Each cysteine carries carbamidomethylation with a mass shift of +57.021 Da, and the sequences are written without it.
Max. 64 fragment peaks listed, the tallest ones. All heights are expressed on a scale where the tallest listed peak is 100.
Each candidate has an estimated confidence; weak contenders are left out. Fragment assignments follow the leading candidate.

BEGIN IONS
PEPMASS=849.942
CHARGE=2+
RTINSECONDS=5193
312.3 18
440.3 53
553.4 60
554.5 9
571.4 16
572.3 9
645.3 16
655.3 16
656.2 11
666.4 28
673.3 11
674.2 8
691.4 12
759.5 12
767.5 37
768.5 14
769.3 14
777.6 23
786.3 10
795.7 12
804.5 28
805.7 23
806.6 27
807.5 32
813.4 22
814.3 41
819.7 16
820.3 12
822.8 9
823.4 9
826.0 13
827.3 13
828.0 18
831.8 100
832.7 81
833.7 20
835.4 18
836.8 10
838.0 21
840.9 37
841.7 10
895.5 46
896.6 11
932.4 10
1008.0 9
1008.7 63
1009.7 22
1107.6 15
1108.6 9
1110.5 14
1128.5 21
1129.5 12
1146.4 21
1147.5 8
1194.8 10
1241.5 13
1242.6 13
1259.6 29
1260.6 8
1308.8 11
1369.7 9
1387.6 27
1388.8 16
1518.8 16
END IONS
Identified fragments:
| m/z | ion |
|---|---|
| 312.3 | y2 +MR[+6.0201] |
| 440.3 | y3 +Q |
| 553.4 | y4 +L |
| 666.4 | y5 +L |
| 767.5 | y6 +T |
| 895.5 | y7 +Q |
| 1008.7 | y8 +L |
| 1107.6 | y9 +V |
| 1194.8 | y10 +S |
| 1308.8 | y11 +N |
| 806.6 | y14^2 +SSE |
| 691.4 | b7 |
| 804.5 | b8 +L |
| 932.4 | b9 +Q |
| 1146.4 | b11 +TL |
| 1259.6 | b12 +L |
| 1387.6 | b13 +Q |
| 1518.8 | b14 +M |
| 673.3 | b7-H2O |
| 786.3 | b8-H2O |
| 1128.5 | b11-H2O |
| 1242.6 | b12-NH3 |
| 1369.7 | b13-H2O |
| 840.9 | p-H2O^2 |
| 554.5 | y4+i |
| 768.5 | y6+i |
| 896.6 | y7+i |
| 1009.7 | y8+i |
| 1108.6 | y9+i |
| 1147.5 | b11+i |
| 1260.6 | b12+i |
| 1388.8 | b13+i |
Best match: SSSENSVLQTLLQMR[+6.0201] (confidence 0.99)
Formula: C63[13C]6H121N21O26S | Calculated mass: 1697.8714 Da | Explained intensity: 52% | Bonds covered: 12 of 14 | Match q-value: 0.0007 | Species: Mus musculus | Measured neutral mass: 1697.869 Da

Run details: The sample was prepared from Mus musculus. The sample: strain: TtT/GF; material: cultured cells; silac mix: vehicle (light) and SB431542 TGFβ receptor I inhibitor (heavy); fraction: fraction 9. The protease used was trypsin. MS instrument: LTQ Orbitrap. Fragment tolerance: 0.5 m/z.